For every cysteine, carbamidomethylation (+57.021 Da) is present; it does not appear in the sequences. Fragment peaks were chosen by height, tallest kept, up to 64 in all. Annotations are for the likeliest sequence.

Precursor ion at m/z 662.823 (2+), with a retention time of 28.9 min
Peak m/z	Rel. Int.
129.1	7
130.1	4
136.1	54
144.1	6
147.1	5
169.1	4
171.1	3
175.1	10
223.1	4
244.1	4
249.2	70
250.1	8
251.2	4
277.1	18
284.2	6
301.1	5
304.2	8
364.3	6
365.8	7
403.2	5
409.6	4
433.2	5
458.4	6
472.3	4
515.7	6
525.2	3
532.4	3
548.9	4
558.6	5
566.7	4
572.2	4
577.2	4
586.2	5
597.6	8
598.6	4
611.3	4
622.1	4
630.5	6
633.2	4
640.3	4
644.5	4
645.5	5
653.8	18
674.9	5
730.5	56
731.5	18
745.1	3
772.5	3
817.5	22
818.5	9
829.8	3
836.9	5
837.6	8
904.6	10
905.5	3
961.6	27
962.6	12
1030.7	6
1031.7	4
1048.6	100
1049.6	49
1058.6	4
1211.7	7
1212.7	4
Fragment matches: y1 at 175.1, y2 at 304.2, y3 at 433.2, y6 at 730.5, y6^2 at 365.8, y7 at 817.5, y8 at 904.6, y9 at 961.6, y10 at 1048.6, y11 at 1211.7, b2 at 277.1, b3 at 364.3, y10-H2O at 1030.7, y11-H2O^2 at 597.6, b4-H2O at 403.2, a2 at 249.2, p-H2O^2 at 653.8, imm(Y) at 136.1, y6 M+1 at 731.5, y7 M+1 at 818.5, y8 M+1 at 905.5, y9 M+1 at 962.6, y10-H2O M+1 at 1031.7, y10 M+1 at 1049.6, y11 M+1 at 1212.7
Interpretation: LYSGSSPSIEER [very high, 99%]
Mods: none
Intensity explained: 75%
Protein: Uncharacterized protein (TGME49_307020, A0A125YMY2)
Location: 82-93
Protein's organism: Toxoplasma gondii
Residues the ladder does not order: P7-I9

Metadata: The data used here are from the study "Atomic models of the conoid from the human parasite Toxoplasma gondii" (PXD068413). This sample is of Toxoplasma gondii origin. The protein sample was treated with trypsin for digestion. The mass spectrometer was Orbitrap Eclipse. Fragment masses are of low resolution, good to about 0.5 m/z.